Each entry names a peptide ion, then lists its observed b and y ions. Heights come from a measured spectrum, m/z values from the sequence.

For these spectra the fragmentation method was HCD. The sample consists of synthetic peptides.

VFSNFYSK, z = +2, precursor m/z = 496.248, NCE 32
147.113 6 y1
234.145 18 y2
247.144 17 b2
334.176 2 b3
397.208 24 y3
446.714 2 y7^2+
544.277 13 y4
658.320 11 y5
745.352 100 y6
892.420 44 y7

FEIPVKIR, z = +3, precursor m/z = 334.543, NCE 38
175.119 55 y1
258.187 2 y4^2+
277.118 27 b2
288.203 29 y2
306.713 26 y5^2+
390.202 2 b3
416.298 100 y3
515.366 81 y4
612.419 95 y5

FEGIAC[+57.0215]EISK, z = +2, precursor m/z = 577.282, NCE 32
147.113 4 y1
234.145 14 y2
277.118 52 b2
334.140 39 b3
347.229 10 y3
354.173 2 y6^2+
447.224 1 b4
476.271 8 y4
636.302 19 y5
707.339 63 y6
820.423 7 y7
877.445 100 y8
1006.487 15 y9

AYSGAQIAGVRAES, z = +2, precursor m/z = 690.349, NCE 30
235.108 47 b2
322.140 17 b3
379.161 7 b4
450.198 15 b5
465.754 5 y9^2+
573.299 5 y12^2+
578.257 9 b6
654.831 5 y13^2+
802.442 100 y8
930.500 67 y9
1001.537 21 y10
1058.559 45 y11
1145.606 83 b12

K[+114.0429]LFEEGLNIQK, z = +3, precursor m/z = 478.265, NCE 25
147.113 31 y1
251.653 5 y4^2+
275.171 18 y2
308.195 8 y5^2+
316.674 8 b4^2+
336.706 7 y6^2+
356.229 38 b2
381.195 4 b5^2+
388.255 18 y3
466.248 4 b7^2+
502.298 88 y4
503.298 100 b3
523.269 5 b8^2+
539.282 4 y9^2+
615.382 25 y5
632.340 45 b4
672.404 80 y6
761.383 14 b5
801.446 33 y7
818.404 61 b6
930.489 13 y8
931.488 13 b7
1045.531 13 b8
1158.615 5 b9

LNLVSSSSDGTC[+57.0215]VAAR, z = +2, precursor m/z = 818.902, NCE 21
175.119 7 y1
228.134 26 b2
246.156 11 y2
317.193 20 y3
341.218 61 b3
416.262 4 y4
440.287 49 b4
527.319 11 b5
576.292 9 y5
599.262 2 y12^2+
614.351 7 b6
648.796 6 y13^2+
677.340 4 y6
701.383 5 b7
705.338 22 y14^2+
734.361 17 y7
762.360 1 y15^2+
788.415 4 b8
849.388 19 y8
903.442 10 b9
936.420 29 y9
960.463 2 b10
1023.452 28 y10
1061.511 8 b11
1110.484 33 y11
1197.516 100 y12
1296.585 23 y13
1320.610 7 b13
1391.647 4 b14
1409.669 4 y14
1462.684 2 b15

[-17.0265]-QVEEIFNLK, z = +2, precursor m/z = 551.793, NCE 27
147.113 22 y1
211.108 19 b2
260.197 13 y2
340.150 28 b3
374.240 23 y3
446.742 8 y7^2+
469.193 40 b4
521.308 100 y4
634.392 47 y5
763.435 36 y6
892.477 8 y7